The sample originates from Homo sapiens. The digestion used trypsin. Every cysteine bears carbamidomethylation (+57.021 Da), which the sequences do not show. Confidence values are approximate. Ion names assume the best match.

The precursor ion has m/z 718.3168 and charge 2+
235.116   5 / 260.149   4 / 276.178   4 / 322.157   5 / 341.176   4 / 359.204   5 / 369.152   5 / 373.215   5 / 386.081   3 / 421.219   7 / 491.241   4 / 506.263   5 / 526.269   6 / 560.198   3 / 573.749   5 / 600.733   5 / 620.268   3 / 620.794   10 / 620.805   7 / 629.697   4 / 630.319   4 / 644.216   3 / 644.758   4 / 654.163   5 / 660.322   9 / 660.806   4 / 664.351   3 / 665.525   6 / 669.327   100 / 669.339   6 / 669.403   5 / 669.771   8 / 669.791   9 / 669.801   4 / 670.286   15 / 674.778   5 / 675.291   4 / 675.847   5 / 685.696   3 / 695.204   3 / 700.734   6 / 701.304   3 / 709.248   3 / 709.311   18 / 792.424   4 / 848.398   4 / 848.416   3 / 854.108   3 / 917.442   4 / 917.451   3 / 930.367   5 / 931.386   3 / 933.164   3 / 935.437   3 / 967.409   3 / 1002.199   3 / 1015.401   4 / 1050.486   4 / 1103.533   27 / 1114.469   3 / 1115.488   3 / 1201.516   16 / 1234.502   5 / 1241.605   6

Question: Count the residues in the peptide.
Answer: 12 amino acid residues.

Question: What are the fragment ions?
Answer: 506.263 -> y4 | 848.416 -> y7 +LND | 1015.401 -> y8 +S(ph) | 1114.469 -> y9 +V | 1201.516 -> y10 +S | 669.791 -> y11 2+ +H | 235.116 -> b2 +PH | 421.219 -> b4 +SV | 701.304 -> b6 +S(ph)L | 930.367 -> b8 +ND | 917.442 -> y8-H3PO4 | 1103.533 -> y10-H3PO4 | 620.794 -> y11-H3PO4 2+ | 669.327 -> p-H3PO4 2+ | 709.311 -> p-H2O 2+ | 670.286 -> y11 2+ iso1

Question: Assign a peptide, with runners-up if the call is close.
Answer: PHSVS(ph)LNDTETR
Estimated probability: 98%
Could also be: none found